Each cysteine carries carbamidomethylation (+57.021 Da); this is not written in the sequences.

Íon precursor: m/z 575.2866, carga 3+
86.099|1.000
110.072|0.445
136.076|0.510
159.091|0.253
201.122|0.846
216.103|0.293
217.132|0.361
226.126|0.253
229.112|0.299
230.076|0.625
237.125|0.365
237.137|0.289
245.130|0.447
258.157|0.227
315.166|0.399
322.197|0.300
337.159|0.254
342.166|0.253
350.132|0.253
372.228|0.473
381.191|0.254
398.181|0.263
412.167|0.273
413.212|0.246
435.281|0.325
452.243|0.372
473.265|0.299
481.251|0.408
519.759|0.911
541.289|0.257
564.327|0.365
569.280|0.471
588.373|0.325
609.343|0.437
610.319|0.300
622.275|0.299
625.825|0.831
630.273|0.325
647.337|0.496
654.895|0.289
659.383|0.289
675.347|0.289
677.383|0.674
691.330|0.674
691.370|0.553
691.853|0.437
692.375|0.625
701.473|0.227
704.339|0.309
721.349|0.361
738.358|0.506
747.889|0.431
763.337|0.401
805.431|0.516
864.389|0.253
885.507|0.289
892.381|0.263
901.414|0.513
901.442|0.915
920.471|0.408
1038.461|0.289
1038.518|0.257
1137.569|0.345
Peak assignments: 738.358 = y6, 901.442 = y7, 1137.569 = y9, 569.280 = y9 2+, 625.825 = y10 2+, 747.889 = y12 2+, 230.076 = b3, 721.349 = y6-NH3, 350.132 = int YEG, 86.099 = immonium L/I, 110.072 = immonium H, 136.076 = immonium Y
Best candidate: GGDLMLVHYEGYLEK (probable, 90%)
Mods: none
Chemical formula: C78H118N18O24S
Intensity explained: 26%
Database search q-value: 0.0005
Species: Homo sapiens
Observed mass: 1722.838 Da
Order not shown by the fragments: G1-D3, L4-M5, V7-H8, E10-K15

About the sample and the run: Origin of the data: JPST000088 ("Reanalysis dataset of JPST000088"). Organism of origin: Homo sapiens. Human dermal fibroblast proteome digested, analysed without prefractionation on a two-meter-long monolithic silica C18 capillary column coupled to a TripleTOF 5600; searched with ProteinPilot, X!Tandem and Comet at 1% FDR. Protein cleavage by trypsin. Measurements were performed with TripleTOF 5600 as the instrument.